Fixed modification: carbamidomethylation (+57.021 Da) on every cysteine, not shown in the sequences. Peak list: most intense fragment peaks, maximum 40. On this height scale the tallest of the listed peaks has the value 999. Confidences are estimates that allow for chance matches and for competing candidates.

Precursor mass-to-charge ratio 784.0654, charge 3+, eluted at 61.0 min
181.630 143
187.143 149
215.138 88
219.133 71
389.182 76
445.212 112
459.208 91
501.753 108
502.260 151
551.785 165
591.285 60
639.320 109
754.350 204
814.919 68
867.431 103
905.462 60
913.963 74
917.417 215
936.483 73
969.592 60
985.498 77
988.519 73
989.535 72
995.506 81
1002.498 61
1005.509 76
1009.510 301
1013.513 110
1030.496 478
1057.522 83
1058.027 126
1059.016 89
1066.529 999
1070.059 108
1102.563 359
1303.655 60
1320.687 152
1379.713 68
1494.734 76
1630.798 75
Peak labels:
y2 +IS: 219.133
y8: 1009.510
y11 +PTL: 1320.687
b3 +YPQ: 389.182
b4 +L: 502.260
b5 +H: 639.320
b6 +D: 754.350
b7 +Y: 917.417
b7²⁺: 459.208
b8 +L: 1030.496
b17²⁺: 1066.529
y11-NH3: 1303.655
b17-H2O²⁺: 1057.522
b17-NH3²⁺: 1058.027
a8: 1002.498
TL-CO internal: 187.143
TL internal: 215.138
PQLHD internal: 591.285
Top candidate: YPQLHDYLPTLERPFFNIS
Certainty: probable
Modifications: none
Formula: C112H160N26O30
Calculated monoisotopic mass: 2349.1794 Da
Mass error: -2.1 ppm
Taxon: Saccharomyces cerevisiae
Precursor neutral mass: 2349.174 Da
Specificity: one end was not made by the enzyme
Stretches of unproven order: Y1-Q3, P9-L11, E12-N17, I18-S19

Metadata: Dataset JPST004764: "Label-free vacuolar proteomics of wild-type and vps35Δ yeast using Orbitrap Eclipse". The sample is from Saccharomyces cerevisiae. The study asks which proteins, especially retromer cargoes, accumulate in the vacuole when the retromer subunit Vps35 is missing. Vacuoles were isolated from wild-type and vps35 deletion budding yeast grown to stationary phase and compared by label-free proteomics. The sample: strain: BY4741; material: isolated vacuoles; genotype: wild type; time: stationary phase. Peptides were generated by digestion with trypsin. Run on Orbitrap Eclipse, fragmented with HCD.